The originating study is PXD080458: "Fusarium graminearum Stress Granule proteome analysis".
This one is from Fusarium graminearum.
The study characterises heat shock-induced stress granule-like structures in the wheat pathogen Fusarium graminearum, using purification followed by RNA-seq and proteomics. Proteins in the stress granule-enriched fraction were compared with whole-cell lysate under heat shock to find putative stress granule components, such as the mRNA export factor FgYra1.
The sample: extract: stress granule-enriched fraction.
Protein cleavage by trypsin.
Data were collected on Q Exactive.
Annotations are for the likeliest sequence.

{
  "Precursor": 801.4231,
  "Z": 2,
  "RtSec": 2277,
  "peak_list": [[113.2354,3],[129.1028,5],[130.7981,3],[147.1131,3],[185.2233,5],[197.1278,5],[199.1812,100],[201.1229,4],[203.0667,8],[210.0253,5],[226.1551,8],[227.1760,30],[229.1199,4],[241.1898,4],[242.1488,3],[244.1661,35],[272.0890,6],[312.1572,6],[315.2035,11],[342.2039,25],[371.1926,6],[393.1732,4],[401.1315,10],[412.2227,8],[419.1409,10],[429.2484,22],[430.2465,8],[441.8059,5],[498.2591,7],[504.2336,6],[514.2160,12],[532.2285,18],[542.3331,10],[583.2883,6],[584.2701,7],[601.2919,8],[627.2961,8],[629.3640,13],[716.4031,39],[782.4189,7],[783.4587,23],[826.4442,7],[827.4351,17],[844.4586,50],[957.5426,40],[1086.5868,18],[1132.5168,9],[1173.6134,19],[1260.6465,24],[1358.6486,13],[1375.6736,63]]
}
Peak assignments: 147.1131 y1 | 244.1661 y2 | 315.2035 y3 | 429.2484 y4 | 542.3331 y5 | 629.3640 y6 | 716.4031 y7 | 844.4586 y8 | 957.5426 y9 | 1086.5868 y10 | 1260.6465 y12 | 1375.6736 y13 | 227.1760 b2 | 342.2039 b3 | 1173.6134 b11 | 129.1028 y1-H2O | 226.1551 y2-H2O | 412.2227 y4-NH3 | 826.4442 y8-H2O | 827.4351 y8-NH3 | 1358.6486 y13-NH3 | 498.2591 b5-H2O | 627.2961 b6-H2O | 199.1812 a2 | 201.1229 int(SI) | 203.0667 int(N[Deamidated]S) | 229.1199 int(IN[Deamidated]) | 242.1488 int(IQ) | 371.1926 int(EIQ) | 419.1409 int(N[Deamidated]SSE)
First choice: LIN[Deamidated]SSEIQSSINAPK - 99%
Share of listed intensity explained: 79% | Backbone bonds with an ion: 12 of 14 | Order not shown by the fragments: none